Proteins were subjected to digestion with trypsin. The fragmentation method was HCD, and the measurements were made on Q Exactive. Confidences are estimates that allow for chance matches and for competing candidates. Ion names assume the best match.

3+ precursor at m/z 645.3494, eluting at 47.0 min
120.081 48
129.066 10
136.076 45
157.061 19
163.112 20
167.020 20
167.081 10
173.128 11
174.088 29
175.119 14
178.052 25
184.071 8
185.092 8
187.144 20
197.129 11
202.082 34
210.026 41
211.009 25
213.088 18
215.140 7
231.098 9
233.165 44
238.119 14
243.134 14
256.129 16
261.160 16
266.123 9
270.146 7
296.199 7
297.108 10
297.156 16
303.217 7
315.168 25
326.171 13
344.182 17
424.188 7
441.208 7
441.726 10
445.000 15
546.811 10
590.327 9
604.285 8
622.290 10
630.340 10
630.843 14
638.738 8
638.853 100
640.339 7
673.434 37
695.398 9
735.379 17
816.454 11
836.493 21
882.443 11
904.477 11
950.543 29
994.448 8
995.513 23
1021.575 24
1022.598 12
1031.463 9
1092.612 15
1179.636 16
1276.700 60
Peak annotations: 175.119 is y1, 303.217 is y2, 673.434 is y6, 836.493 is y7, 950.543 is y8, 1021.575 is y9, 1092.612 is y10, 546.811 is y10²⁺, 1179.636 is y11, 590.327 is y11²⁺, 1276.700 is y12, 638.853 is y12²⁺, 695.398 is y13²⁺, 202.082 is b2, 315.168 is b3, 630.340 is y12-NH3²⁺, 184.071 is b2-H2O, 297.156 is b3-H2O, 640.339 is b6-H2O, 174.088 is a2, 167.081 is int. PS-H2O, 185.092 is int. PS, 187.144 is int. TL-CO, 197.129 is int. TL-H2O, 213.088 is int. ET-H2O, 215.140 is int. TL, 231.098 is int. ET, 238.119 is int. PSA-H2O, 243.134 is int. LE, 256.129 is int. PSA, 326.171 is int. LET-H2O, 344.182 is int. LET, 441.208 is int. PSAAN, 136.076 is imm Y, 630.843 is y12-NH3²⁺+i
Peptide matches:
- NSLETLPSAANYGSLLKR, probability 99%
Modified residues: none; Monoisotopic mass: 1933.0269 Da; Precursor error: -0.3 ppm; Share of listed intensity explained: 60%; Precursor neutral mass: 1933.026 Da